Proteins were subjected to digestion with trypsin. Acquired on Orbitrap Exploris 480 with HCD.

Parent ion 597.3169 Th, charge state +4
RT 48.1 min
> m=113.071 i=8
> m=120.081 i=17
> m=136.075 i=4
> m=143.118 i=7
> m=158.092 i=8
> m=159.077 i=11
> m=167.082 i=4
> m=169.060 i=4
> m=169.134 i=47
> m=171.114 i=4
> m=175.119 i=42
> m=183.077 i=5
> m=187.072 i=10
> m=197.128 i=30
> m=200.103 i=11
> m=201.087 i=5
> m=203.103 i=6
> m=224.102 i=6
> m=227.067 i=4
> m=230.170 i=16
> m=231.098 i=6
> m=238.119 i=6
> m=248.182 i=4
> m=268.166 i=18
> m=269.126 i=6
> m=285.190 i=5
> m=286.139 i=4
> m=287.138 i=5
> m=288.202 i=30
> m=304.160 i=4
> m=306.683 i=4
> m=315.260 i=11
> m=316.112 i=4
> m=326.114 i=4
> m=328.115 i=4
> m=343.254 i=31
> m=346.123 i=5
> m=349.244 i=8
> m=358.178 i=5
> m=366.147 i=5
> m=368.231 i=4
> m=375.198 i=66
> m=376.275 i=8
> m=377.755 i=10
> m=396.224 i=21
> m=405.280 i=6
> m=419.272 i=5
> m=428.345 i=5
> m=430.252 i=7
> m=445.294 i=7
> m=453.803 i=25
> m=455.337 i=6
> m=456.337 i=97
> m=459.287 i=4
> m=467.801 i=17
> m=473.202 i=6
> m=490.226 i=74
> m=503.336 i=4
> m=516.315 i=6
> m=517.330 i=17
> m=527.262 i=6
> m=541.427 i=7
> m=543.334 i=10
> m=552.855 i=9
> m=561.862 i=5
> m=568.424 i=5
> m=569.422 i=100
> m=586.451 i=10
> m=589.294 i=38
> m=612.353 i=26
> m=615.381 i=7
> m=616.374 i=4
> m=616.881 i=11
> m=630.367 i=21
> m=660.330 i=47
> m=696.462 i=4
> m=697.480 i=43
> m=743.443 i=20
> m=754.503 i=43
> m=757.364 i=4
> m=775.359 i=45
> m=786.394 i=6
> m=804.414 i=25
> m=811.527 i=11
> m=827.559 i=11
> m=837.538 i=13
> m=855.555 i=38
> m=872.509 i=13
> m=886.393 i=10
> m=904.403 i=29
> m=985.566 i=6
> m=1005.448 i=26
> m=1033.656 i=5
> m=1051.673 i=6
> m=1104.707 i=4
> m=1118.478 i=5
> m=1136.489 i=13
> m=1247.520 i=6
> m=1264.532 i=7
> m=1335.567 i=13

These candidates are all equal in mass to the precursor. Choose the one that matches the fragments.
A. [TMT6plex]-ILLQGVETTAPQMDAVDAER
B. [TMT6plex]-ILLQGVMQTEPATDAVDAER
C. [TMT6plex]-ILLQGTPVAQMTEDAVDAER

C, i.e. [TMT6plex]-ILLQGTPVAQMTEDAVDAER.

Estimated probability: 0.99
Identified fragments:
m/z 175.119: y1+
m/z 304.160: y2+
m/z 375.198: y3+
m/z 490.226: y4+
m/z 589.294: y5+
m/z 660.330: y6+
m/z 775.359: y7+
m/z 904.403: y8+
m/z 1005.448: y9+
m/z 1136.489: y10+
m/z 343.254: b1+
m/z 456.337: b2+
m/z 569.422: b3+
m/z 697.480: b4+
m/z 754.503: b5+
m/z 855.555: b6+
m/z 1051.673: b8+
m/z 158.092: y1-NH3+
m/z 287.138: y2-NH3+
m/z 473.202: y4-NH3+
m/z 886.393: y8-H2O+
m/z 1118.478: y10-H2O+
m/z 1247.520: y11-NH3+
m/z 837.538: b6-H2O+
m/z 1033.656: b8-H2O+
m/z 1104.707: b9-H2O+
m/z 315.260: a1+
m/z 428.345: a2+
m/z 541.427: a3+
m/z 827.559: a6+
m/z 143.118: internal-VA-CO
m/z 159.077: internal-GT
m/z 169.134: internal-PV-CO
m/z 171.114: internal-VA
m/z 183.077: internal-AE-H2O
m/z 187.072: internal-DA
m/z 197.128: internal-PV
m/z 200.103: internal-AQ
m/z 201.087: internal-AE
m/z 203.103: internal-TE-CO
m/z 231.098: internal-TE
m/z 268.166: internal-PVA
m/z 286.139: internal-DAV
m/z 316.112: internal-EDA
m/z 328.115: internal-TED-H2O
m/z 346.123: internal-TED
m/z 396.224: internal-PVAQ
m/z 527.262: internal-PVAQM
m/z 230.170: cleaved tag